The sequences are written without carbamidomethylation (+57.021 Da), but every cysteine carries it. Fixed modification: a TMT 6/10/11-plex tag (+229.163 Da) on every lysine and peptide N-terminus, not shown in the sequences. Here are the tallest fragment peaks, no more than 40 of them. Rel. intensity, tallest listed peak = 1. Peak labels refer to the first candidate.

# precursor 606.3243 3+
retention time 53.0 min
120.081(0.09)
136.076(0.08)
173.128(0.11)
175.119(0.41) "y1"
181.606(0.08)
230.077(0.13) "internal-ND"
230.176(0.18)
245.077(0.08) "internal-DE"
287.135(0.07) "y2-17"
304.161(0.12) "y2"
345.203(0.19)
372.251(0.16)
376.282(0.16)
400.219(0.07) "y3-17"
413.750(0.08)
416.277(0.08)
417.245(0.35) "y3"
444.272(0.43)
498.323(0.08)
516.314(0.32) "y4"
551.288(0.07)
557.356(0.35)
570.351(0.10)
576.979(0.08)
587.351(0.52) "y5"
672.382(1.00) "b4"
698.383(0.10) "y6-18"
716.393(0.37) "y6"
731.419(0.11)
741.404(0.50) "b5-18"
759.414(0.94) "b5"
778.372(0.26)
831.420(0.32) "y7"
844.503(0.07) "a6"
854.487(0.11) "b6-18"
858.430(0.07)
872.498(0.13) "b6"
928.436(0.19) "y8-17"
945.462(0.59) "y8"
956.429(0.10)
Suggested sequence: DVLDSINDEAVIER - 99%
Modifications: only the fixed ones
Formula: C74[13C]4H130N19[15N]O29
Precursor mass error: +5.1 ppm
Backbone bonds with an ion: 10 of 13
Protein match: Serine hydroxymethyltransferase (glyA, Q8XA55)
Organism: Escherichia coli
Stretches of unproven order: D1-D4

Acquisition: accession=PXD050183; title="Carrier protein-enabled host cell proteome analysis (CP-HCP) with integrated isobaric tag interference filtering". The sample was taken from Escherichia coli. Recorded for this sample: strain: DH5-alpha; material: cell lysate digest; medium: LB broth. Cleaved with trypsin. The instrument in this experiment was Orbitrap Fusion; ions were fragmented by HCD.